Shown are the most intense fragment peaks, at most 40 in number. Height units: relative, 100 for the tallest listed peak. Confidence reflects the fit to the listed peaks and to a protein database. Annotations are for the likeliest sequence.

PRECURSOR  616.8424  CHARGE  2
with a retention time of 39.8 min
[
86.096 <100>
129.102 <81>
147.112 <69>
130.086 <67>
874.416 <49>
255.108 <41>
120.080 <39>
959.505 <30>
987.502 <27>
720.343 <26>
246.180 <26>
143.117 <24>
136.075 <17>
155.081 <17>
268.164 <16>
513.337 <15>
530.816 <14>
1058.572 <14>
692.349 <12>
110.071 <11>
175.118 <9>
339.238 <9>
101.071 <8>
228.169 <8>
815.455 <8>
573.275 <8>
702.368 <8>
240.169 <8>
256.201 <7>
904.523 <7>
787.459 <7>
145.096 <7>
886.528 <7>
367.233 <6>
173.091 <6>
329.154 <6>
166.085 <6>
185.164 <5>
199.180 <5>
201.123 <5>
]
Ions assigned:
m/z 86.096: L/I immonium
m/z 120.080: F immonium
m/z 129.102: y1-H2O
m/z 130.086: y1-NH3
m/z 147.112: y1
m/z 155.081: PG internal
m/z 228.169: y2-H2O
m/z 246.180: y2
m/z 268.164: PGL internal
m/z 329.154: b2
m/z 367.233: PGLV internal
m/z 513.337: y5
m/z 530.816: y9²⁺
m/z 573.275: b4
m/z 692.349: a5
m/z 720.343: b5
m/z 874.416: b7
m/z 904.523: y8
m/z 959.505: a8
m/z 987.502: b8
Shortlist:
  (+57.02)-DRPFFPGLVK (80%)
  D(+57.02)RPFFPGLVK (5%)
These differ only in where the modification sits.

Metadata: The digest was prepared with trypsin. Fragmentation | HCD.